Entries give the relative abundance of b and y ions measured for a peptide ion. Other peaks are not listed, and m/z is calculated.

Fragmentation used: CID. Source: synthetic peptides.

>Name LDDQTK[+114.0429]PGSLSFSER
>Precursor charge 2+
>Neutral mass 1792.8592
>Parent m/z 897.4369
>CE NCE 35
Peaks
x=979.484 y=100 y9+
x=815.389 y=40 b6+
x=783.381 y=9 y13++
x=840.895 y=9 y14++
x=625.294 y=8 y5+
x=1221.622 y=7 y10+
x=573.251 y=4 b5+
x=1169.580 y=4 b10+
x=472.204 y=3 b4+
x=538.262 y=3 y4+
x=738.378 y=3 y6+
x=882.432 y=3 y8+
x=1322.670 y=3 y11+
x=391.194 y=2 y3+
x=611.315 y=2 y10++
x=725.868 y=2 y12++
x=825.410 y=2 y7+
x=1056.496 y=2 b9+
x=1403.680 y=2 b12+
x=1619.755 y=2 b14+
x=344.145 y=1 b3+
x=1256.612 y=1 b11+

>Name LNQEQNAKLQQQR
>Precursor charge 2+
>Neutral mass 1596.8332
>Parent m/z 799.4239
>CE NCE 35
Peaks
x=672.379 y=100 y5+
x=559.295 y=86 y4+
x=742.882 y=85 y12++
x=431.236 y=49 y3+
x=926.469 y=47 b8+
x=985.554 y=34 y8+
x=1039.553 y=34 b9+
x=1167.612 y=30 b10+
x=1423.729 y=18 b12+
x=613.294 y=17 b5+
x=1295.670 y=12 b11+
x=303.178 y=10 y2+
x=621.831 y=6 y10++
x=400.741 y=2 y6++
x=485.235 y=2 b4+
x=648.339 y=2 b11++
x=356.193 y=1 b3+
x=493.281 y=1 y8++
x=871.511 y=1 y7+
x=1242.655 y=1 y10+

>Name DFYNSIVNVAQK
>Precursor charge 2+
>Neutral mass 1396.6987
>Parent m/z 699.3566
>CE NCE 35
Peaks
x=658.388 y=100 y6+
x=559.320 y=85 y5+
x=568.309 y=42 y10++
x=1052.505 y=38 b9+
x=346.208 y=37 y3+
x=839.393 y=35 b7+
x=858.504 y=30 y8+
x=972.547 y=29 y9+
x=740.325 y=27 b6+
x=771.472 y=25 y7+
x=445.277 y=19 y4+
x=627.241 y=18 b5+
x=1123.542 y=18 b10+
x=1251.600 y=18 b11+
x=540.209 y=12 b4+
x=426.166 y=10 b3+
x=275.171 y=9 y2+
x=953.436 y=9 b8+
x=263.103 y=8 b2+
x=1135.611 y=8 y10+
x=641.843 y=5 y11++
x=429.756 y=2 y8++
x=486.777 y=1 y9++

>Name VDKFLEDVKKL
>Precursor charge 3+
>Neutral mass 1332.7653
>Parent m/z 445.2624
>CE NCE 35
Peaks
x=617.856 y=100 y10++
x=560.342 y=88 y9++
x=244.184 y=75 y4++
x=496.295 y=38 y8++
x=602.387 y=28 y5+
x=302.179 y=22 b5++
x=847.420 y=21 b7+
x=388.292 y=14 y3+
x=422.761 y=13 y7++
x=603.350 y=11 b5+
x=215.103 y=10 b2+
x=487.360 y=10 y4+
x=601.843 y=10 b10++
x=732.393 y=10 b6+
x=424.213 y=9 b7++
x=260.197 y=8 y2+
x=366.700 y=8 b6++
x=731.430 y=7 y6+
x=490.266 y=6 b4+
x=245.637 y=4 b4++
x=343.198 y=4 b3+
x=991.582 y=4 y8+
x=844.514 y=3 y7+
x=537.795 y=2 b9++
x=946.488 y=2 b8+
x=1074.583 y=2 b9+
x=473.748 y=1 b8++

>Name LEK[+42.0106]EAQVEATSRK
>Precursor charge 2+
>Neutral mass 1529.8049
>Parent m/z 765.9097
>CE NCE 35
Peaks
x=644.846 y=100 y11++
x=989.537 y=66 y9+
x=691.373 y=63 y6+
x=1118.580 y=45 y10+
x=790.442 y=44 y7+
x=562.331 y=43 y5+
x=918.500 y=36 y8+
x=413.239 y=25 b3+
x=709.368 y=20 y12++
x=491.294 y=17 y4+
x=840.446 y=15 b7+
x=542.282 y=13 b4+
x=741.378 y=11 b6+
x=969.489 y=11 b8+
x=613.319 y=10 b5+
x=692.857 y=9 b12++
x=1288.686 y=9 y11+
x=390.246 y=8 y3+
x=371.193 y=6 b6++
x=1040.526 y=6 b9+
x=1384.707 y=5 b12+
x=303.214 y=3 y2+
x=495.272 y=3 y9++
x=571.290 y=3 b10++
x=1141.573 y=3 b10+
x=243.134 y=2 b2+
x=559.794 y=2 y10++
x=614.806 y=2 b11++
x=520.767 y=1 b9++

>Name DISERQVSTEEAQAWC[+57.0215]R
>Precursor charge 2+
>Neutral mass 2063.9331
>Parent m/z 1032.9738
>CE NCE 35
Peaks
x=975.460 y=100 y16++
x=810.881 y=21 y13++
x=791.362 y=13 y6+
x=920.404 y=12 y7+
x=945.918 y=11 b16++
x=1237.527 y=11 y10+
x=1145.543 y=8 b10+
x=1274.586 y=8 b11+
x=1464.654 y=7 y12+
x=1016.501 y=6 b9+
x=828.421 y=5 b7+
x=1150.495 y=4 y9+
x=1336.595 y=4 y11+
x=1890.829 y=4 b16+
x=592.266 y=3 y4+
x=918.918 y=3 y15++
x=1473.682 y=3 b13+
x=1544.719 y=3 b14+
x=521.229 y=2 y3+
x=601.294 y=2 b5+
x=729.353 y=2 b6+
x=875.402 y=2 y14++
x=915.453 y=2 b8+
x=1049.447 y=2 y8+
x=637.797 y=1 b11++
x=772.863 y=1 b14++
x=1345.623 y=1 b12+
x=1730.798 y=1 b15+

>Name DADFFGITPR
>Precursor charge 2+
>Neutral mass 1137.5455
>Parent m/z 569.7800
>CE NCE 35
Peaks
x=373.219 y=100 y3+
x=766.341 y=88 b7+
x=543.325 y=65 y5+
x=690.393 y=64 y6+
x=596.235 y=44 b5+
x=867.388 y=24 b8+
x=272.172 y=22 y2+
x=449.167 y=21 b4+
x=302.098 y=18 b3+
x=837.462 y=14 y7+
x=486.303 y=11 y4+
x=952.489 y=11 y8+
x=653.257 y=8 b6+
x=419.235 y=5 y7++
x=476.748 y=5 y8++
x=175.119 y=3 y1+
x=187.071 y=3 b2+
x=964.441 y=3 b9+
x=512.267 y=2 y9++

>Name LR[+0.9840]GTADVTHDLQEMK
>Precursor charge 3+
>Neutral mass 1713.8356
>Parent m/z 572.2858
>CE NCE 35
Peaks
x=722.840 y=100 y13++
x=550.774 y=10 y9++
x=643.806 y=4 y11++
x=694.330 y=4 y12++
x=271.176 y=3 b2+
x=278.153 y=3 y2+
x=450.716 y=3 y7++
x=719.352 y=3 b13++
x=801.383 y=3 y14++
x=534.259 y=2 b10++
x=714.378 y=2 b7+
x=763.365 y=2 y6+
x=501.240 y=1 y8++
x=608.287 y=1 y10++
x=615.310 y=1 b6+
x=648.339 y=1 y5+
x=900.424 y=1 y7+

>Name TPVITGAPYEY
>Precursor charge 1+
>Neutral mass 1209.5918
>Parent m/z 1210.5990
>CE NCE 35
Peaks
x=640.366 y=100 b7+
x=1029.525 y=86 b10+
x=571.240 y=56 y4+
x=800.346 y=40 y7+
x=913.430 y=26 y8+
x=900.483 y=16 b9+
x=642.277 y=14 y5+
x=512.308 y=9 b5+
x=699.298 y=9 y6+
x=411.260 y=4 b4+
x=737.419 y=4 b8+
x=1012.499 y=4 y9+
x=474.187 y=3 y3+
x=1109.551 y=2 y10+
x=569.329 y=1 b6+

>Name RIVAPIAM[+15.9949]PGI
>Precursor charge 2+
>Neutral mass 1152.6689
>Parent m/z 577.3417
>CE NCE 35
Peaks
x=868.507 y=100 b8+
x=286.176 y=51 y3+
x=511.794 y=29 b10++
x=504.249 y=9 y5+
x=440.298 y=8 b4+
x=650.435 y=7 b6+
x=714.385 y=7 y7+
x=721.472 y=7 b7+
x=369.261 y=6 b3+
x=434.757 y=6 b8++
x=433.212 y=5 y4+
x=785.423 y=5 y8+
x=483.284 y=3 b9++
x=537.351 y=1 b5+
x=1022.582 y=1 b10+

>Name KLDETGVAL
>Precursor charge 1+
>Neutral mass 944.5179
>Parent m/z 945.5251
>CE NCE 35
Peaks
x=743.393 y=100 b7+
x=814.430 y=75 b8+
x=587.304 y=10 b5+
x=486.256 y=6 b4+
x=644.325 y=6 b6+
x=357.213 y=5 b3+
x=589.319 y=3 y6+
x=817.430 y=2 y8+

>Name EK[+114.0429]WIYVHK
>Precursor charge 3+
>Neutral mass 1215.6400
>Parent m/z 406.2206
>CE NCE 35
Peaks
x=546.303 y=100 y4+
x=383.240 y=40 y3+
x=273.655 y=37 y4++
x=330.197 y=12 y5++
x=535.775 y=11 b7++
x=544.306 y=11 y7++
x=284.172 y=10 y2+
x=423.237 y=9 y6++
x=147.113 y=8 y1+
x=467.245 y=5 b6++
x=659.388 y=5 y5+
x=372.188 y=4 b2+
x=671.351 y=3 b4+
x=186.598 y=2 b2++
x=192.124 y=2 y3++
x=558.267 y=2 b3+
x=417.711 y=1 b5++
x=845.467 y=1 y6+

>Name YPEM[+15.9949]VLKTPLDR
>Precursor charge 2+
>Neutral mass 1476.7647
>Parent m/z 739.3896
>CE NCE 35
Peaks
x=601.330 y=100 y5+
x=729.425 y=100 y6+
x=500.283 y=73 y4+
x=842.509 y=73 y7+
x=544.810 y=64 y9++
x=657.858 y=55 y11++
x=941.578 y=36 y8+
x=1303.660 y=36 b11+
x=609.332 y=27 y10++
x=877.449 y=27 b7+
x=636.270 y=18 b5+
x=749.354 y=18 b6+
x=978.496 y=18 b8+
x=1088.613 y=18 y9+
x=1217.656 y=9 y10+